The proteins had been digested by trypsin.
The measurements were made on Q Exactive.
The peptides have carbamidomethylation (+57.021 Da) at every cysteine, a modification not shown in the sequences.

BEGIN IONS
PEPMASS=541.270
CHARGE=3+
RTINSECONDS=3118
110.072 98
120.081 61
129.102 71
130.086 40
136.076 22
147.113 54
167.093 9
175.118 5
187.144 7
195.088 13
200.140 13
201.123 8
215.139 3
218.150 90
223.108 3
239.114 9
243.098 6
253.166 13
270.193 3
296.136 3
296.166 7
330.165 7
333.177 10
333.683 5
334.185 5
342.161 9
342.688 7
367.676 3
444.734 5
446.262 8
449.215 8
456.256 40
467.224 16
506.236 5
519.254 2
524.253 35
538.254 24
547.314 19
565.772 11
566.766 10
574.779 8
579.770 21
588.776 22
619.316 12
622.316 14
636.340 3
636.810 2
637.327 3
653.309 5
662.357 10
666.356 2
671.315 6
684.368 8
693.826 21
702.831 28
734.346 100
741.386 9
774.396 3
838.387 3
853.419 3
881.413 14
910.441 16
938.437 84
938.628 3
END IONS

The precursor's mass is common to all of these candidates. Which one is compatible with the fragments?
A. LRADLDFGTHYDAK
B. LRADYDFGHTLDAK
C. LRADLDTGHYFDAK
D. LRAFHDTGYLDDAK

Option B: LRADYDFGHTLDAK. Compare the matched b and y ions: 13 for A, 20 for B, 10 for C and 6 for D.

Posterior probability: 99%
Annotation:
110.072  immonium H
120.081  immonium F
129.102  y1-H2O
130.086  y1-NH3
136.076  immonium Y
147.113  y1
167.093  y3++
187.144  TL-CO internal
195.088  GH internal
200.140  y2-H2O
201.123  y2-NH3
215.139  TL internal
218.150  y2
239.114  HT internal
253.166  b2-NH3
270.193  b2
296.136  GHT internal
330.165  TLD internal
333.177  y3
333.683  y6-H2O++
342.688  y6++
367.676  b6++
444.734  y8++
446.262  y4
456.256  b4
467.224  HTLD internal
506.236  RADY internal
538.254  b9++
547.314  y5
574.779  y10-H2O++
579.770  b10-H2O++
588.776  b10++
619.316  b5
636.810  b11-NH3++
666.356  y6-H2O
684.368  y6
693.826  b12-H2O++
702.831  b12++
734.346  b6
741.386  y7
853.419  a7
881.413  b7
910.441  a8
938.437  b8